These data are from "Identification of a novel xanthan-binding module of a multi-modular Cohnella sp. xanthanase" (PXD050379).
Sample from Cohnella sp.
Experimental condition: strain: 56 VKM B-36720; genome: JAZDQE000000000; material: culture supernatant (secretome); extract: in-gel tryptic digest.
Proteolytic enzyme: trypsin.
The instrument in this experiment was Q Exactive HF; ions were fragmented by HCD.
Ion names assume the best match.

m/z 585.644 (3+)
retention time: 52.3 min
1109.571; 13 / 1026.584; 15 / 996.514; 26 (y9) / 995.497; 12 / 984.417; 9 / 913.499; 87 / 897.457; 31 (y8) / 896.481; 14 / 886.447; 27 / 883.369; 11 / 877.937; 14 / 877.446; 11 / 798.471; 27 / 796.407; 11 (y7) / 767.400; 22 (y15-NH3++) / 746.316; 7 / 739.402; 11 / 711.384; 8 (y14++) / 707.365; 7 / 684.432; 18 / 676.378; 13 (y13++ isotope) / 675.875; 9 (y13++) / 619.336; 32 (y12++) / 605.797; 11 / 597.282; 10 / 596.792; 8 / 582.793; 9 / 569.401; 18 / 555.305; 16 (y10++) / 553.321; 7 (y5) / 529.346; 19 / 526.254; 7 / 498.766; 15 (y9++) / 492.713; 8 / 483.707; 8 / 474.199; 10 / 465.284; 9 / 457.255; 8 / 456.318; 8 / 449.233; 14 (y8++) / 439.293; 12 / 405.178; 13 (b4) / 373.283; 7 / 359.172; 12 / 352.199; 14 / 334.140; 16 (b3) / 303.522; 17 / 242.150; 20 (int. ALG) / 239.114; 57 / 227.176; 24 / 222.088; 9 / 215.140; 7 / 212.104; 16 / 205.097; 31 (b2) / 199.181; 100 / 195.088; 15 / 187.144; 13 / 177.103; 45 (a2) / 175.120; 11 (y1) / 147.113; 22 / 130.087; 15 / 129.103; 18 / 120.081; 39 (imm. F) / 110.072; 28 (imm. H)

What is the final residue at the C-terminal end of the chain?
Arginine, written R.

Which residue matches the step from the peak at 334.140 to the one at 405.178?
The residue matching the gap of 71.038 is alanine (A), residue mass 71.037.

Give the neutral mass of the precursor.
Result 1753.910 Da; calc: (m/z − 1.00728) × 3.

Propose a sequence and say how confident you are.
GFEALGAIVTNEHGAIR
Probability: 99%

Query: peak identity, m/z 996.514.
What appears at m/z 996.514 is y9, namely the last 9 residues (VTNEHGAIR), charge 1+.

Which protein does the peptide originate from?
UDP-N-acetylglucosamine 1-carboxyvinyltransferase (murA, A0ABT6TPT7, Cohnella hashimotonis), residues 129 to 145.

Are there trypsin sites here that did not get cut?
None were missed.